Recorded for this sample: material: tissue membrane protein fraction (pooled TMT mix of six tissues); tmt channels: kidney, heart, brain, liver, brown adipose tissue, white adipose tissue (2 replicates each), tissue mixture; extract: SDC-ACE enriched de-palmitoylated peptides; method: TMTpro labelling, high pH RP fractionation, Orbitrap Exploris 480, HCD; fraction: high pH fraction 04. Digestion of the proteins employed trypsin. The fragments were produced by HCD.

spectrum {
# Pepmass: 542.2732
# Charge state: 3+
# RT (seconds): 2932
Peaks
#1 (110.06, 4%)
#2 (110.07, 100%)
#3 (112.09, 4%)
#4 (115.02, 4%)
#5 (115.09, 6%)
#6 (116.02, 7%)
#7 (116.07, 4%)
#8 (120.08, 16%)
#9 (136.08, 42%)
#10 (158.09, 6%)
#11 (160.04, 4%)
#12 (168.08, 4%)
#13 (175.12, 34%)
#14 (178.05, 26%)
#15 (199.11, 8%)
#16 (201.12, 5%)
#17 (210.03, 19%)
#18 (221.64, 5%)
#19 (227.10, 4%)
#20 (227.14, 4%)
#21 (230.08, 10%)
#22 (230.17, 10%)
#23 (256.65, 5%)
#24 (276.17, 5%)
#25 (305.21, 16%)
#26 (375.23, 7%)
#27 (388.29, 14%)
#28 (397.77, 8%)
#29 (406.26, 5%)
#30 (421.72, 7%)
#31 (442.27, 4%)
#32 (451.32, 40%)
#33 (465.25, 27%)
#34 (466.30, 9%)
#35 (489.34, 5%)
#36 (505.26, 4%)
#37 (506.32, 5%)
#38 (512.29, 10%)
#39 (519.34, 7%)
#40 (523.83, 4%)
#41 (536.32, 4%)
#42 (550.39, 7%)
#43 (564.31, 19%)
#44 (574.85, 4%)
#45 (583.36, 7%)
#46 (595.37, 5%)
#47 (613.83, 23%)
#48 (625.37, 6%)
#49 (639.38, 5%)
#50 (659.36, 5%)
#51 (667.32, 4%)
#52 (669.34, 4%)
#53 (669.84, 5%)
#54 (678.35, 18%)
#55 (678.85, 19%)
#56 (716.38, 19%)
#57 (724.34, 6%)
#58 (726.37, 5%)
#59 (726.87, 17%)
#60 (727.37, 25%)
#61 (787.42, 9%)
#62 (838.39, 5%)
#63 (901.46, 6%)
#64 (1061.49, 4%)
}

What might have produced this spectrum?
(tmtpro)-C(cam)VC(cam)NAGFHVTR, probability 99%

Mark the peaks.
110.07 immonium H, 112.09 immonium R-NH3, 120.08 immonium F, 158.09 y(1)-NH3+, 175.12 y(1)+, 256.65 y(4)++, 276.17 y(2)+, 305.21 tag ion, 375.23 y(3)+, 465.25 b(1)+, 512.29 y(4)+, 536.32 a(2)+, 564.31 b(2)+, 659.36 y(5)+, 716.38 y(6)+, 724.34 b(3)+, 787.42 y(7)+, 838.39 b(4)+, 901.46 y(8)+, 1061.49 y(9)+

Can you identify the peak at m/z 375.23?
m/z 375.23, ion y(3)+, the last 3 residues (VTR), charge 1+.